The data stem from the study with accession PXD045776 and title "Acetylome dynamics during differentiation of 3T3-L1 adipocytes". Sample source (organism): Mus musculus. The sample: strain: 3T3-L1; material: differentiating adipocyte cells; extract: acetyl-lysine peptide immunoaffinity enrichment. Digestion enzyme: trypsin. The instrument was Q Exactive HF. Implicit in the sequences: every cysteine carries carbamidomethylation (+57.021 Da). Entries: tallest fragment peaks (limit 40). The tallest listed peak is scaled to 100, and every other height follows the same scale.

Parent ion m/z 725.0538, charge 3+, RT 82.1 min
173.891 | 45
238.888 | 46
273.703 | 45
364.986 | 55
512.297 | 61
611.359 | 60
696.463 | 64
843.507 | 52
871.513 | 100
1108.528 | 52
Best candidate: RLNQVIFPVSYNDK[Acetyl]FYK
Confidence: low, 45%
Lower-ranked matches: RLNQVIFPVSYNDKFYK[Acetyl] (very low, 15%)
Positional isomers that this scan does not fully resolve.
Matched peaks under the best match:
173.891 | 45 ?
238.888 | 46 ?
273.703 | 45 ?
364.986 | 55 ?
512.297 | 61 b4
611.359 | 60 b5
696.463 | 64 ?
843.507 | 52 ?
871.513 | 100 b7
1108.528 | 52 ?